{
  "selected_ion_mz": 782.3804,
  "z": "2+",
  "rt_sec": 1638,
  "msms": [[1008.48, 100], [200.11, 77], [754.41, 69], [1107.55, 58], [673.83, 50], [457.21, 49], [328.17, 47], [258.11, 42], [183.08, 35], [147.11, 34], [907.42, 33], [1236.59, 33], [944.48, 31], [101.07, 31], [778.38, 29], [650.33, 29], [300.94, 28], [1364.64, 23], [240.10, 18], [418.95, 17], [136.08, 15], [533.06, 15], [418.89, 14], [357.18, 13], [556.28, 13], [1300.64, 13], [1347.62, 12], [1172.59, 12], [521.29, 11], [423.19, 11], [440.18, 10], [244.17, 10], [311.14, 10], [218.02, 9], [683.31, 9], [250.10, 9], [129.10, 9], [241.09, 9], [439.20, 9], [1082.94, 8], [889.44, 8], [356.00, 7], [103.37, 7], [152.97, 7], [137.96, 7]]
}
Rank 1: AQQEVTEQEM[+15.9949]QVK (near certain, 99%)
Formula: C63H106N18O26S; Precursor mass error: +13.8 ppm; Share of listed intensity explained: 76%; Cleavages seen: 9 of 12; Neutral mass: 1562.746 Da
Annotated peaks: {"y(1) +K": 147.11, "y(4) +M[+15.9949]QV": 521.29, "y(5) +E": 650.33, "y(6) +Q": 778.38, "y(7) +E": 907.42, "y(8) +T": 1008.48, "y(9) +V": 1107.55, "y(10) +E": 1236.59, "y(11) +Q": 1364.64, "b(2) +AQ": 200.11, "b(3) +Q": 328.17, "b(4) +E": 457.21, "b(5) +V": 556.28, "y(1)-H2O": 129.10, "y(8)-CH4SO": 944.48, "y(10)-CH4SO": 1172.59, "y(11)-CH4SO": 1300.64, "y(11)-NH3": 1347.62, "y(11)-H2O²⁺": 673.83, "b(2)-NH3": 183.08, "b(3)-NH3": 311.14, "b(4)-H2O": 439.20, "b(4)-NH3": 440.18, "int. QE-H2O": 240.10, "int. QE": 258.11, "int. QEV": 357.18, "imm(Q)": 101.07}

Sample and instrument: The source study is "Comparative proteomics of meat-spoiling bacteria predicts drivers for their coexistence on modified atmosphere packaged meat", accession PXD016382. Proteolysis: trypsin. Acquisition: HCD on Q Exactive HF-X.